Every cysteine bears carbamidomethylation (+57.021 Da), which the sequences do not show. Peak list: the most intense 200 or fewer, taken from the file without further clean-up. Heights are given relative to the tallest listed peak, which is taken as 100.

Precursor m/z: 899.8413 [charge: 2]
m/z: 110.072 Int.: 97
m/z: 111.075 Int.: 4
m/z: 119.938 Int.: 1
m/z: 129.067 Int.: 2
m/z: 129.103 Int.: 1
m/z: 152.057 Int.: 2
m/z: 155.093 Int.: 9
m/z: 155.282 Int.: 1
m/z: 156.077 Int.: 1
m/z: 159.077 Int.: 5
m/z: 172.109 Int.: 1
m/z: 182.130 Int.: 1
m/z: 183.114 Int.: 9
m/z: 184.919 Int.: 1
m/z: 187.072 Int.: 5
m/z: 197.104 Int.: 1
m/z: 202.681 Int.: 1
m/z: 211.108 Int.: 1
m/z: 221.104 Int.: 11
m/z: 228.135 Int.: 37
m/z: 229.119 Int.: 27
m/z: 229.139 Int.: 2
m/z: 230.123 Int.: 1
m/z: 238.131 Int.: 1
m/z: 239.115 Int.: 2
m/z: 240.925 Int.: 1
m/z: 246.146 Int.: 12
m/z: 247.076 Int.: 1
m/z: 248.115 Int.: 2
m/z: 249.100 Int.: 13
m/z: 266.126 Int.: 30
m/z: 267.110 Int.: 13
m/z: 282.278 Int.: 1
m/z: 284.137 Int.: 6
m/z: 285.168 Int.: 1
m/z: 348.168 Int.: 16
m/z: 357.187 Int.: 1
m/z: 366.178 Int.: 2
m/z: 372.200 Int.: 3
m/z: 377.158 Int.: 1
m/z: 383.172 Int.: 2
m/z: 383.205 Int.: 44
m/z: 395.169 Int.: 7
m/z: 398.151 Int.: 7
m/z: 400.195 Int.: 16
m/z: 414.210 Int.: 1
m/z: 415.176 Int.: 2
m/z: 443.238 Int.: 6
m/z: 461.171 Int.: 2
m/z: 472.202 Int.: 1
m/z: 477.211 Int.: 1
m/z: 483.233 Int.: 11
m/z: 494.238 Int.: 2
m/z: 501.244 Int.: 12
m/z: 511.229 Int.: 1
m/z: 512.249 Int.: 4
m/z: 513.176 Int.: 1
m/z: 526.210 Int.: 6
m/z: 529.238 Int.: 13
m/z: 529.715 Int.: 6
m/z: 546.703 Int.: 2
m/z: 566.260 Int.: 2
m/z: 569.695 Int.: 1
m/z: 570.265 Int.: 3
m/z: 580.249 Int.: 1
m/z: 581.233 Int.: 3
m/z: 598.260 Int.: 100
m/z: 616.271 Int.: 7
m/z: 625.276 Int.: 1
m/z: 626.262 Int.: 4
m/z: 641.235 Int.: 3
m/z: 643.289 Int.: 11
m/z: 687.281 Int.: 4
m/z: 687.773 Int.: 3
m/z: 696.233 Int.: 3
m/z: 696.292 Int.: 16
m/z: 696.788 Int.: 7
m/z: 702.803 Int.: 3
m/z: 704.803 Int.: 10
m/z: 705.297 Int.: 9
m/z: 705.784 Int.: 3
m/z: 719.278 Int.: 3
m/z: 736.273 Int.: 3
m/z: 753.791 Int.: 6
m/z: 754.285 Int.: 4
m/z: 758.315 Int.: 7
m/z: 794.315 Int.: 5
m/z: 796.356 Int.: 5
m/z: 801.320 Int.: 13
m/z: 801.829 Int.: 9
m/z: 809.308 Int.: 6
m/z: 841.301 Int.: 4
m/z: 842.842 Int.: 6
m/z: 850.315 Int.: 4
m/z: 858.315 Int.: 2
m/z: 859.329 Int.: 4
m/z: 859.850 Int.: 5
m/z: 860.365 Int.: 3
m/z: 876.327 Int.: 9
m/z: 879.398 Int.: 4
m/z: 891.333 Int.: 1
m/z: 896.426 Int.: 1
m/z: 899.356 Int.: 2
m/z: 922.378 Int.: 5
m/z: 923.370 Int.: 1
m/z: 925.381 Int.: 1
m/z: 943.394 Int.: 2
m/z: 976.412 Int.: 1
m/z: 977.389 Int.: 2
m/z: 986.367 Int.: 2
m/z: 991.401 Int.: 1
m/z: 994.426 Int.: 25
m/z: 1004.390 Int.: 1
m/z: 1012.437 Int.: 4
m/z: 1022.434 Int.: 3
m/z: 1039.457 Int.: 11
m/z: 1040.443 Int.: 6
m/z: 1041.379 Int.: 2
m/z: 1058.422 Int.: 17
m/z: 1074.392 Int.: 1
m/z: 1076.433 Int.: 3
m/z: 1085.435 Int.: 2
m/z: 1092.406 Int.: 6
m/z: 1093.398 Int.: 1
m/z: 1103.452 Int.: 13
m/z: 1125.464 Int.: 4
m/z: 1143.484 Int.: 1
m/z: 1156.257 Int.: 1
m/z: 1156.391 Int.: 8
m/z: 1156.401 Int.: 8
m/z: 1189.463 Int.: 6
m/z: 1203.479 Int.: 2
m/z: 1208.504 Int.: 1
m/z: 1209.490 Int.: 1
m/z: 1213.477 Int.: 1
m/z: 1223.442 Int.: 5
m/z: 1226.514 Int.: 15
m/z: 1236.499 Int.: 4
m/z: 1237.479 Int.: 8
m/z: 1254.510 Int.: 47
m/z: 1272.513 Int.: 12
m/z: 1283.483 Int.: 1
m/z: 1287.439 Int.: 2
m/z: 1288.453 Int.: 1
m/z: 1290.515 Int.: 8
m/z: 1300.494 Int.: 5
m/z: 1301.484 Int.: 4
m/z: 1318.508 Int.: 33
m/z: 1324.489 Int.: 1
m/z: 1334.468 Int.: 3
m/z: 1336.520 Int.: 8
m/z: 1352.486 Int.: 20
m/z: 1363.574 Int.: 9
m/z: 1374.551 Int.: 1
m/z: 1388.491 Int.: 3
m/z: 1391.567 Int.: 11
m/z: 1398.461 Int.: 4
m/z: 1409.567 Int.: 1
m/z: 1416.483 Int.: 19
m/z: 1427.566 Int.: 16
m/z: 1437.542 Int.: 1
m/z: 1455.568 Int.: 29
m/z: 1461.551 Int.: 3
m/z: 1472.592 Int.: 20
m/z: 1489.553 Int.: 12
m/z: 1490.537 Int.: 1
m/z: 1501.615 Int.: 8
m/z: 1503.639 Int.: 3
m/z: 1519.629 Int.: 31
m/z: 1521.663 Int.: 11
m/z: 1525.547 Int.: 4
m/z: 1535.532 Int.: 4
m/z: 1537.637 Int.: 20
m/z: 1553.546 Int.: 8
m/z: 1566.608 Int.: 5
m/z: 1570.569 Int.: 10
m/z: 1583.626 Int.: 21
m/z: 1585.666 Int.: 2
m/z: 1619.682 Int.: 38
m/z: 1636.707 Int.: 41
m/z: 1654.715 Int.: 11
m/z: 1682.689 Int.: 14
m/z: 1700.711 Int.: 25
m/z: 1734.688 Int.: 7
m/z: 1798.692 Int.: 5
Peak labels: 246.15 is y2, 383.21 is y3, 512.25 is y4, 643.29 is y5, 758.32 is y6, 1103.45 is y9, 187.07 is b2, 400.20 is b4, 529.24 is b5, 696.23 is b6, 1041.38 is b9, 1156.40 is b10, 1287.44 is b11, 1416.48 is b12, 1553.55 is b13, 841.30 is b14^2+, 228.14 is y2-H2O, 229.12 is y2-NH3, 366.18 is y3-NH3, 494.24 is y4-H2O, 625.28 is y5-H2O, 626.26 is y5-NH3, 1039.46 is y9-CH4SO, 1085.44 is y9-H2O, 1585.67 is y14-H3PO4, 383.17 is b4-NH3, 511.23 is b5-H2O, 598.26 is b6-H3PO4, 796.36 is b8-H3PO4, 876.33 is b8-H2O, 943.39 is b9-H3PO4, 472.20 is b9-H3PO4^2+, 1058.42 is b10-H3PO4, 1092.41 is b10-CH4SO, 529.72 is b10-H3PO4^2+, 569.70 is b10-H2O^2+, 1189.46 is b11-H3PO4, 1223.44 is b11-CH4SO, 1318.51 is b12-H3PO4, 1352.49 is b12-CH4SO, 1455.57 is b13-H3PO4, 1489.55 is b13-CH4SO, 1535.53 is b13-H2O, 1583.63 is b14-H3PO4, 159.08 is a2, 372.20 is a4, 501.24 is a5, 1388.49 is a12, 1525.55 is a13, 891.33 is precursor-NH3^2+, 1798.69 is precursor, 285.17 is AGR internal, 377.16 is EHQ-H2O internal, 395.17 is EHQ internal, 398.15 is MEH internal, 414.21 is AGRE internal, 461.17 is PTM[Oxidation]D internal, 513.18 is DMEH internal, 526.21 is MEHQ internal, 110.07 is imm H, 111.08 is imm H isotope, 229.14 is y2-H2O isotope, 230.12 is y2-NH3 isotope, 1288.45 is b11 isotope
Matches:
  DAGRES[Phospho]PTM[Oxidation]DMEHQV, probability 98%
Modifications: phosphorylation on S6 and oxidation on M9
Chemical formula: C67H108N21O31PS2
Precursor mass error: -1.0 ppm
Explained intensity: 47%
Bond coverage: 10 of 14
Species: Exaiptasia diaphana
Observed mass: 1797.668 Da
Stretches of unproven order: D1-A2, G3-R4, P7-M9

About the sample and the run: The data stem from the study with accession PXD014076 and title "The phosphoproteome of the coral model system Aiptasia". The specimen is from Exaiptasia diaphana. Cleavage enzyme: trypsin. Processing: isotope clusters collapsed and converted to charge 1; other peaks left as measured.